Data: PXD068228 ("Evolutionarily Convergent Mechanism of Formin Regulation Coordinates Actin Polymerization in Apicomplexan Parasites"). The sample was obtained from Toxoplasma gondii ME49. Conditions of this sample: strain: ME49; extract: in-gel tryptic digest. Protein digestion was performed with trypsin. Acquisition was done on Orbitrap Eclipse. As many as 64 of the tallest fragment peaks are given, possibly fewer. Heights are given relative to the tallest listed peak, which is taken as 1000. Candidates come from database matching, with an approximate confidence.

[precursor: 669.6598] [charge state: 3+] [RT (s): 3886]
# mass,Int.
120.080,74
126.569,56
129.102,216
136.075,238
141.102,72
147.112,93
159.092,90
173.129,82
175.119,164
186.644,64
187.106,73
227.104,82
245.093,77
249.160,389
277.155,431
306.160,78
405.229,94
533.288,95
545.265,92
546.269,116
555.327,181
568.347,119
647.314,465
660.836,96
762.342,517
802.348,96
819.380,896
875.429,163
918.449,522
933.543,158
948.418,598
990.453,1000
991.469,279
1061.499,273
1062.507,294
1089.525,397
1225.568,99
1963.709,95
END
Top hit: YRPETLDDVVGNDQVMR
Assignment confidence: 0.99
Chemical formula: C84H135N25O30S
Calculated mass: 2005.9527 Da
Protein: Replication factor C subunit 4, putative (TGME49_210960, A0A125YWJ7)
Protein positions: 38-54
Taxon: Toxoplasma gondii
Neutral mass: 2005.958 Da
Fragment annotation: 136.075 [Imm-Y], 175.119 [y1], 227.104 [int. PE], 306.160 [y2], 405.229 [y3], 533.288 [y4], 545.265 [b9^2], 546.269 [b4], 647.314 [b5], 802.348 [y7-NH3], 819.380 [y7], 875.429 [b7], 918.449 [y8], 990.453 [b8], 1089.525 [b9]